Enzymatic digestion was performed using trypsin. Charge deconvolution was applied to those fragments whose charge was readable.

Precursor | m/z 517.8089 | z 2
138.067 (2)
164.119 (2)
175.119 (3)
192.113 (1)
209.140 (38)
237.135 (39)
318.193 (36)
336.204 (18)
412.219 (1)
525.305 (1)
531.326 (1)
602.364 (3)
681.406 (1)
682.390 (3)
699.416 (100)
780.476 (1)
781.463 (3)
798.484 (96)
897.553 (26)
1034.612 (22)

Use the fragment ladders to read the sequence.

Precursor m/z 517.8089 at 2+ works out to 1033.603 Da neutral mass.

y-ion ladder, read starting at the C-terminus, from H2O plus a proton (19.018):
y1 175.119: +156.101 = R
y? 531.326: +356.207 = a gap of unknown composition
y? 602.364: +71.038 = A
y? 699.416: +97.052 = P
y? 798.484: +99.068 = V
y? 897.553: +99.069 = V
Step from the last y ion to MH+: 137.06 = H

b series, read from the N-terminus, beginning at a proton (1.007):
b2 237.135: +236.128 = perhaps H + V (order unknown)
b3 336.204: +99.069 = V

These steps get as far as HVVPA[356.207]R, leaving the gaps open.

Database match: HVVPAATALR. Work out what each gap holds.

356.207 = ATAL (calculated 356.206)
Whole peptide: calculated 1033.603 Da, measured 1033.603.

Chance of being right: 0.99
Identified fragments:
y1: 175.119
y5: 531.326
y6: 602.364
y7: 699.416
y8: 798.484
y9: 897.553
b2: 237.135
b3: 336.204
y7-H2O: 681.406
y7-NH3: 682.390
y8-H2O: 780.476
y8-NH3: 781.463
b3-H2O: 318.193
a2: 209.140
precursor: 1034.612
int(PAATA): 412.219
int(PAATAL): 525.305